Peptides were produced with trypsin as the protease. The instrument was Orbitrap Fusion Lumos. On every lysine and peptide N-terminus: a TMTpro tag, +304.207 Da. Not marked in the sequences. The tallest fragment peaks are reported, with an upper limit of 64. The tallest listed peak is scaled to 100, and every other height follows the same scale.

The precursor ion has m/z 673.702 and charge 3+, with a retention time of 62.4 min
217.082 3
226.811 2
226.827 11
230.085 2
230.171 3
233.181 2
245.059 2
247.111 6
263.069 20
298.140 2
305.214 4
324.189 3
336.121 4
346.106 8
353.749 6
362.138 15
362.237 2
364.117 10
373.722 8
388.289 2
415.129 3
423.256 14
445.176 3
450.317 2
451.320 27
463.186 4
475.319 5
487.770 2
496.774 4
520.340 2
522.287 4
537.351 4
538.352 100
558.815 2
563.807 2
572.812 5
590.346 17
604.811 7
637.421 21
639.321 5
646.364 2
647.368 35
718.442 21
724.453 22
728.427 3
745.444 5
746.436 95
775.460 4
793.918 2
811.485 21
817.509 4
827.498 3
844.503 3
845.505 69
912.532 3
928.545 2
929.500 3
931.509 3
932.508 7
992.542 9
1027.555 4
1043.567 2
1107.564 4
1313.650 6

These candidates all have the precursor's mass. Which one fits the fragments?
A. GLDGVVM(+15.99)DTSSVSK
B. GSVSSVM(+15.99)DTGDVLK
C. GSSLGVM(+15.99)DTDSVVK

Option A, GLDGVVM(+15.99)DTSSVSK.

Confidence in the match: 0.99
Assignments:
451.320  y1
538.352  y2
637.421  y3
724.453  y4
811.485  y5
912.532  y6
1027.555  y7
362.237  b1
475.319  b2
590.346  b3
647.368  b4
746.436  b5
845.505  b6
992.542  b7
1107.564  b8
520.340  y2-H2O
728.427  b5-H2O
827.498  b6-H2O
928.545  b7-CH4SO
1043.567  b8-CH4SO
718.442  a5
817.509  a6
217.082  int(DT)
247.111  int(VM(+15.99))
263.069  int(M(+15.99)D)
346.106  int(M(+15.99)DT-H2O)
362.138  int(VM(+15.99)D)
364.117  int(M(+15.99)DT)
463.186  int(VM(+15.99)DT)
305.214  intact tag